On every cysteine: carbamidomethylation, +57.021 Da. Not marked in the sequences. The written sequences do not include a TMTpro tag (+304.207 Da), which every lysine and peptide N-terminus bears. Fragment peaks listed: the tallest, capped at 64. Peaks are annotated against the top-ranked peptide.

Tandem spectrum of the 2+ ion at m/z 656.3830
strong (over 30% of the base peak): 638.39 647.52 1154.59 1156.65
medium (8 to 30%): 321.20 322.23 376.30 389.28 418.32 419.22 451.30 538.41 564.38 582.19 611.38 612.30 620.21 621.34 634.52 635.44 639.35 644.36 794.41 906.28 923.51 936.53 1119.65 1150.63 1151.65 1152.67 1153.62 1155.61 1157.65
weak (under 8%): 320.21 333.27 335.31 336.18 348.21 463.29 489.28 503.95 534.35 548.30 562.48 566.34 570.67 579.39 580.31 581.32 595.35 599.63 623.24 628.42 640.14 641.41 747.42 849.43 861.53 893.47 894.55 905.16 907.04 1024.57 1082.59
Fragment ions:
333.27  y5++
348.21  a1+
376.30  b1+
389.28  y3+
463.29  b2+
534.35  b3+
647.52  parent-H2O++
794.41  b5+
849.43  y7+
923.51  b6+
936.53  y8+
1024.57  b7+
1119.65  b8-H2O+
Likeliest peptide: ASALFETIR
Match probability: 0.99
Modified residues: only the fixed ones
Calculated mass: 1310.7519 Da
Bonds covered: 7 of 8
Protein match: Tetratricopeptide repeat protein 28 (TTC28, Q96AY4)
Order not shown by the fragments: I8-R9

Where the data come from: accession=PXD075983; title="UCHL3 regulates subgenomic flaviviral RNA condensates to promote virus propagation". The sample derives from Homo sapiens. Sample details: strain: HEK293; material: streptavidin pulldown of cell lysate; extract: biotinylated proteins (BASU proximity labelling, streptavidin enrichment); mixed conditions: ZIKV sfRNA-BoxB or control RNA motif, Zika virus or mock infection. Proteolysis was carried out with trypsin. For these measurements the instrument was Q Exactive HF and fragmentation was done by CID. MS2 resolution: low (0.5 m/z tolerance).